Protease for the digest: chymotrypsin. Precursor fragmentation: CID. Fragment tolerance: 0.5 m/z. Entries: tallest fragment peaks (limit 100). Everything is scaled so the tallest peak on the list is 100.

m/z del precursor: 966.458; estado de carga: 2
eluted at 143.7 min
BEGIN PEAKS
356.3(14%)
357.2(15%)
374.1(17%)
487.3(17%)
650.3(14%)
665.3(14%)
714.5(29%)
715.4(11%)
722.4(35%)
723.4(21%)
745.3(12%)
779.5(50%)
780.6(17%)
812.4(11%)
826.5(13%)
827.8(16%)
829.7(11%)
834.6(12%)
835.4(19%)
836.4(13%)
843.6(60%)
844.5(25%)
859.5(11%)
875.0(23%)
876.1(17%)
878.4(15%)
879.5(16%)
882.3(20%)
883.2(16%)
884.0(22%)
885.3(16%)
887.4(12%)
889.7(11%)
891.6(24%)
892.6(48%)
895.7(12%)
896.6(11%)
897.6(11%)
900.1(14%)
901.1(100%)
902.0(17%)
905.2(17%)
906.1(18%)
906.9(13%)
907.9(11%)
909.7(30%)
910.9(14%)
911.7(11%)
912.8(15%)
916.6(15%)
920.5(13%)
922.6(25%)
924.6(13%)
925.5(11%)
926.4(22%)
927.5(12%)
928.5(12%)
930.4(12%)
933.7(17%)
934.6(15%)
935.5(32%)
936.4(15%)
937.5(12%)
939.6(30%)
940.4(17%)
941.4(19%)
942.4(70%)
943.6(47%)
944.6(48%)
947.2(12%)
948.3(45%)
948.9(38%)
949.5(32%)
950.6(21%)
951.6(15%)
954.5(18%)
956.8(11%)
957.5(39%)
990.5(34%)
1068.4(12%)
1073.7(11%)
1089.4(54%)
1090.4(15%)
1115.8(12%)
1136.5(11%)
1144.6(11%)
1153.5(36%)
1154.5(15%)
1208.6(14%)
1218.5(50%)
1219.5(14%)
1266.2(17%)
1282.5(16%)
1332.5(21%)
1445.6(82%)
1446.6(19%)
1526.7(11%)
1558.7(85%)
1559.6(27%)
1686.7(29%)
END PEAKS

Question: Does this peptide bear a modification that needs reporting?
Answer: No, none.

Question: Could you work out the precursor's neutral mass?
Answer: The value is 1930.901 Da, the product of (m/z − 1.00728) and 2.

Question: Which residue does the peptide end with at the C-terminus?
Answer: Leucine or isoleucine, symbol L/I.

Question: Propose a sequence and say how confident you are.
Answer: NYKEDEYFENIIQNL [firm]

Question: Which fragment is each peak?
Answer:
y3-H2O: 356.3
y3-NH3: 357.2
y3: 374.1
y4: 487.3
b5: 650.3
y6: 714.5
y6 iso1: 715.4
b6: 779.5
b6 iso1: 780.6
y7: 843.6
y7 iso1: 844.5
b14 2+: 901.1
y14 2+: 909.7
b7: 942.4
precursor-H2O 2+: 957.5
y8: 990.5
b8: 1089.4
b8 iso1: 1090.4
y9-NH3: 1136.5
y9: 1153.5
y9 iso1: 1154.5
b9: 1218.5
b9 iso1: 1219.5
y10: 1282.5
b10: 1332.5
b11: 1445.6
b11 iso1: 1446.6
y12: 1526.7
b12: 1558.7
b12 iso1: 1559.6
b13: 1686.7